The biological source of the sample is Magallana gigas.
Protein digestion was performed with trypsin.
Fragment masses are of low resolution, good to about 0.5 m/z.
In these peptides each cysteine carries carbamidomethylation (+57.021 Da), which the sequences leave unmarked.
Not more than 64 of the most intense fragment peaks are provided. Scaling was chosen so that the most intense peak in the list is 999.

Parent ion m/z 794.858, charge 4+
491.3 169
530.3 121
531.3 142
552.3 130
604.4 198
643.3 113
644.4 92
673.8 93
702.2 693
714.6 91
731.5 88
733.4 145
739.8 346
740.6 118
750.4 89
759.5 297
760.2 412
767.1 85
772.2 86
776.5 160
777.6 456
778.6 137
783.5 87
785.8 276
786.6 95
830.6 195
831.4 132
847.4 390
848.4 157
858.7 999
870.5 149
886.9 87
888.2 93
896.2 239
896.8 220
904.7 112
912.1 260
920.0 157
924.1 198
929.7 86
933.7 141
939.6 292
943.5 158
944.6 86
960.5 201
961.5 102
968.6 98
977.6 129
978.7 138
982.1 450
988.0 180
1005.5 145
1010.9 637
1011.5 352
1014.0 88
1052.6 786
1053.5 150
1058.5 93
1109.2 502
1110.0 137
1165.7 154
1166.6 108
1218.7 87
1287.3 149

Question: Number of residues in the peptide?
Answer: 28 residues long.

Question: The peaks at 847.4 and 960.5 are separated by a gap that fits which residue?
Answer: Measured gap 113.1 versus residue mass 113.1: a match to leucine or isoleucine (L/I).

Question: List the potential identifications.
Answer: RADSEDQEDDDGKAQDAQELLNEIEQSK - 0.99

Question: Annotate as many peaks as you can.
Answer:
| m/z | ion |
|---|---|
| 491.3 | y4+ |
| 604.4 | y5+ |
| 733.4 | y6+ |
| 847.4 | y7+ |
| 960.5 | y8+ |
| 858.7 | y15++ |
| 731.5 | b13++ |
| 767.1 | b14++ |
| 924.1 | b17++ |
| 988.0 | b18++ |
| 1052.6 | b19++ |
| 702.2 | b19+++ |
| 1109.2 | b20++ |
| 739.8 | b20+++ |
| 1165.7 | b21++ |
| 777.6 | b21+++ |
| 1287.3 | b23++ |
| 982.1 | b26+++ |
| 1010.9 | b27+++ |
| 943.5 | y8-NH3+ |
| 848.4 | y7+ isotope |
| 944.6 | y8-NH3+ isotope |
| 961.5 | y8+ isotope |

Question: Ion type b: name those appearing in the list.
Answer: b13, b14, b17, b18, b19, b20, b21, b23, b26 and b27.

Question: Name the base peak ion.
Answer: The annotation at m/z 858.7 is y15++, which stands for the last 15 residues (AQDAQELLNEIEQSK), charge 2+.